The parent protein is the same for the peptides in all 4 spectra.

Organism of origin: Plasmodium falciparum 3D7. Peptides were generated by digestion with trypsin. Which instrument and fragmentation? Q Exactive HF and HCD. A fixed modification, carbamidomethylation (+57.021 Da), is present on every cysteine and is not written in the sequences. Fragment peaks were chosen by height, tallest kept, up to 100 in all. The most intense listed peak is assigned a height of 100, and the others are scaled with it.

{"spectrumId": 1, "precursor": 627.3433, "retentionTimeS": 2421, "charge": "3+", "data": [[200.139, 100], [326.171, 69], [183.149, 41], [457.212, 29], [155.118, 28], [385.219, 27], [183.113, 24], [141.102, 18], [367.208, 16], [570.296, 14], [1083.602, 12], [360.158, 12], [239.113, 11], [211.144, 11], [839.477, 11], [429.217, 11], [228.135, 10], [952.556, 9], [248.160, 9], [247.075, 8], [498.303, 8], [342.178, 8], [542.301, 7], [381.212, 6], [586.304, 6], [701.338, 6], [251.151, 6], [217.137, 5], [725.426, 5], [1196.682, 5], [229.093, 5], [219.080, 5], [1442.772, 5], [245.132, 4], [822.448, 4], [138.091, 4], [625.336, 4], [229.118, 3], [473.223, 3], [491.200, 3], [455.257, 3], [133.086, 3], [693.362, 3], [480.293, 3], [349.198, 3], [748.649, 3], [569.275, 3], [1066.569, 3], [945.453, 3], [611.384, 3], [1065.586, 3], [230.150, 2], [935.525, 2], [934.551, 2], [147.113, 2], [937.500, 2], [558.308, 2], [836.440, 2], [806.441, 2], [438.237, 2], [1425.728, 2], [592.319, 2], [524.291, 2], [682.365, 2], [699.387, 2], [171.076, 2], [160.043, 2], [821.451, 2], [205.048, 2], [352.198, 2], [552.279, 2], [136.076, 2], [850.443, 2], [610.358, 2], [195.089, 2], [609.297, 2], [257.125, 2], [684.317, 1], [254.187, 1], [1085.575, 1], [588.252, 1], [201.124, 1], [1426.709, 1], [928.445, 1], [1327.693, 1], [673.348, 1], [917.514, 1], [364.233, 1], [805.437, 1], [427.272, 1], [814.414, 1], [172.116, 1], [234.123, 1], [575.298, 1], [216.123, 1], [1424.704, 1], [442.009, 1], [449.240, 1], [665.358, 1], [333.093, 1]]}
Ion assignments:
mz,ion
147.113,y1
200.139,a2
228.135,b2
230.150,y2-H2O
248.160,y2
326.171,int. PID
342.178,int. INN
352.198,int. IHT
360.158,int. IDM
364.233,int. LIH
367.208,y3-H2O
385.219,y3
455.257,int. INNL
457.212,int. PIDM
480.293,y4-H2O
491.200,int. DMIM
498.303,y4
542.301,y9²⁺
570.296,int. PIDMI
611.384,y5
701.338,int. PIDMIM
725.426,y6
821.451,y7-H2O
822.448,y7-NH3
839.477,y7
928.445,b8
934.551,y8-H2O
935.525,y8-NH3
952.556,y8
1065.586,y9-H2O
1066.569,y9-NH3
1083.602,y9
1196.682,y10
1425.728,y12-NH3
1442.772,y12
Best hit: NIPIDMIMINNLIHTK
Certainty: high

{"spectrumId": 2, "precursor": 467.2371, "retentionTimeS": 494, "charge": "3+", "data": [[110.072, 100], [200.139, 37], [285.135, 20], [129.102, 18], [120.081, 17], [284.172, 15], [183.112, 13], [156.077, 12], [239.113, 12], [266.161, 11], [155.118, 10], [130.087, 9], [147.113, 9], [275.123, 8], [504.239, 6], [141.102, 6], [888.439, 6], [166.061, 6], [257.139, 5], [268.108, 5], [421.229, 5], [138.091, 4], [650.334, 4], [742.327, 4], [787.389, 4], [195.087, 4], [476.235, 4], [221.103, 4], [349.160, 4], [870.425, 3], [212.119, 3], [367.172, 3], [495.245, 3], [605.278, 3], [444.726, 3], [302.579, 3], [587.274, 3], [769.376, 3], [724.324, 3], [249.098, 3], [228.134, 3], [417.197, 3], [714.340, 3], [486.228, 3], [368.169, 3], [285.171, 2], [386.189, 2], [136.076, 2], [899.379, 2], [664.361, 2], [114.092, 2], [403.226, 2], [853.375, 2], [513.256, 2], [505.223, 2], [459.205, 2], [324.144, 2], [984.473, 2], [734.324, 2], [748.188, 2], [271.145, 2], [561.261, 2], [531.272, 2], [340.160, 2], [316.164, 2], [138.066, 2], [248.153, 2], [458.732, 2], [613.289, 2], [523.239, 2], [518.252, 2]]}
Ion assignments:
mz,ion
110.072,imm(H)
120.081,imm(F)
129.102,y1-H2O
130.087,y1-NH3
147.113,y1
200.139,a2
221.103,int. HT-H2O
228.134,b2
239.113,int. HT
257.139,int. FH-CO
266.161,y2-H2O
275.123,int. HH
284.172,y2
285.135,int. FH
340.160,int. THT
367.172,b6-NH3²⁺
421.229,y3
444.726,y7²⁺
513.256,y8²⁺
523.239,int. FHTH
650.334,y5
769.376,y6-H2O
787.389,y6
870.425,y7-H2O
888.439,y7
Best hit: NLFHTHTQHHK
Certainty: high

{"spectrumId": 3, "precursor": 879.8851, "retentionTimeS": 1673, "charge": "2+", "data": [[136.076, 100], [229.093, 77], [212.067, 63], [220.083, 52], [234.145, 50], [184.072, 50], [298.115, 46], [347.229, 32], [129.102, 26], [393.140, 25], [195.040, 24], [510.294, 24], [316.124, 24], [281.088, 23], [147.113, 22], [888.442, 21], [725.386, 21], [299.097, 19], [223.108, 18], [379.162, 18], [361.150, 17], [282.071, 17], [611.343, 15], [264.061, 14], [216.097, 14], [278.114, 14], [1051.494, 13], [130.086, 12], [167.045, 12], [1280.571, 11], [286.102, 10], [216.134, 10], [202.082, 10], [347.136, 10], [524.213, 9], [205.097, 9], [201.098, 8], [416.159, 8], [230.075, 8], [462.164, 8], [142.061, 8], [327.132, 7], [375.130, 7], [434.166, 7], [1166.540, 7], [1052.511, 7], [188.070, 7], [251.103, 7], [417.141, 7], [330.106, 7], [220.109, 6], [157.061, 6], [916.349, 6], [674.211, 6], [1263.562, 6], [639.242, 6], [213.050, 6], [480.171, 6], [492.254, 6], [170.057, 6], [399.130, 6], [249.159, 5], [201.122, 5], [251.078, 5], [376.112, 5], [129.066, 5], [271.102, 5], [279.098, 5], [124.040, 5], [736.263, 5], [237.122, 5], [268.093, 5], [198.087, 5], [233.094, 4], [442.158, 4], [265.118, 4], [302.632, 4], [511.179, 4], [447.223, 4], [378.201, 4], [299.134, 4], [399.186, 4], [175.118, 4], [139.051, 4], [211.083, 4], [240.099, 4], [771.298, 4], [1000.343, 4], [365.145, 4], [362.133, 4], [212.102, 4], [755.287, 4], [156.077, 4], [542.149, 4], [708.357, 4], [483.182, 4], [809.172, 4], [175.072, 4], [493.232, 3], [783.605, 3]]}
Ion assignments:
mz,ion
129.102,y1-H2O
130.086,y1-NH3
136.076,imm(Y)
147.113,y1
184.072,int. NS-H2O
198.087,int. NT-H2O
201.098,a2
201.122,int. LS
202.082,int. NS
211.083,b2-H2O
212.067,b2-NH3
216.097,int. NT
216.134,y2-H2O
223.108,int. SY-CO
229.093,b2
233.094,int. SY-H2O
234.145,y2
237.122,int. TY-CO
251.103,int. SY
265.118,int. TY
278.114,int. YN
279.098,int. DY
298.115,b3-H2O
299.097,b3-NH3
316.124,b3
327.132,int. YY
347.136,int. NSY-H2O
347.229,y3
361.150,int. YNT-H2O
365.145,int. NSY
378.201,int. TYL
379.162,int. YNT
393.140,int. YND
442.158,int. DYY
462.164,b4-NH3
480.171,int. SYND
510.294,y4
611.343,y5
708.357,y6-NH3
725.386,y6
888.442,y7
1051.494,y8
1166.540,y9
1263.562,y10-NH3
1280.571,y10
Best hit: NNSYNDYYNTYLSK
Certainty: high

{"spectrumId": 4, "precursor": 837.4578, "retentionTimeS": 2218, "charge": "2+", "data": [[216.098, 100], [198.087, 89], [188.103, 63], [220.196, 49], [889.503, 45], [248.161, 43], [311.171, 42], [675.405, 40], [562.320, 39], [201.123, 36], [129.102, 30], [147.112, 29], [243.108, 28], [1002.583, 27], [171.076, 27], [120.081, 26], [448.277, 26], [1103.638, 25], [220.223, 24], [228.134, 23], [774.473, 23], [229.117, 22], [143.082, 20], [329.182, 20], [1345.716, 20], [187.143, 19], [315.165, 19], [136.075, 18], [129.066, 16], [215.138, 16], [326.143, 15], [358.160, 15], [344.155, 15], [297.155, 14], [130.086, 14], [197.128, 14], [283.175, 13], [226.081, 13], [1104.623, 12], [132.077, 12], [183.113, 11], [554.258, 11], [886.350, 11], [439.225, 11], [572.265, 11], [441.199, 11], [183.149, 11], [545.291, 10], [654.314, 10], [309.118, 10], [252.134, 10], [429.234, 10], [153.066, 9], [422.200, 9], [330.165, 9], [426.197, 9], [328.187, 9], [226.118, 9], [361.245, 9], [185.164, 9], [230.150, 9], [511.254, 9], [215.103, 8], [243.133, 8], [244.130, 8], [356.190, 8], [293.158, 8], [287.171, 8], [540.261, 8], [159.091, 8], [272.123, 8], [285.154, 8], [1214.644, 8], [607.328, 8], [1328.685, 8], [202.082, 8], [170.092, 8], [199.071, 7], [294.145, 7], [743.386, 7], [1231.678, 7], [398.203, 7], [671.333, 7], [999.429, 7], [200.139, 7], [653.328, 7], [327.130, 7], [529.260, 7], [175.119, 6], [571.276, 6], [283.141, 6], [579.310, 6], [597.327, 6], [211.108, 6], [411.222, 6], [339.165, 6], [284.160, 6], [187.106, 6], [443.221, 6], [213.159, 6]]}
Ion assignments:
mz,ion
129.102,y1-H2O
130.086,y1-NH3
147.112,y1
183.113,int. SI-H2O
185.164,int. VL-CO
187.106,int. DV-CO
187.143,int. TI-CO
188.103,a2
197.128,int. TI-H2O
198.087,b2-H2O
199.071,b2-NH3
200.139,int. IN-CO
201.123,int. SI
202.082,int. NS
213.159,int. VL
215.103,int. DV
215.138,int. TI
216.098,b2
228.134,int. IN
229.117,int. ID
230.150,y2-H2O
243.108,int. NQ
248.161,y2
297.155,int. LNS-H2O
311.171,b3-H2O
315.165,int. LNS
326.143,int. NQT-H2O
328.187,int. IDV
329.182,b3
330.165,int. TID
344.155,int. NQT
356.190,int. INQ
361.245,y3
426.197,b4-NH3
429.234,int. TIDV
443.221,b4
448.277,y4
545.291,y5-NH3
554.258,b5-NH3
562.320,y5
654.314,b6-H2O
675.405,y6
774.473,y7
889.503,y8
1002.583,y9
1103.638,y10
Best hit: NTINQTIDVLNSITK
Certainty: high

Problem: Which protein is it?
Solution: Parasite-infected erythrocyte surface protein (PF3D7_0103900, Q8I2A1).

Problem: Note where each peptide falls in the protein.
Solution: NNSYNDYYNTYLSK (31-44), NIPIDMIMINNLIHTK (254-269), NTINQTIDVLNSITK (415-429), NLFHTHTQHHK (493-503).

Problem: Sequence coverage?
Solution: The peptides include 56 of the 575 residues of the protein (10%).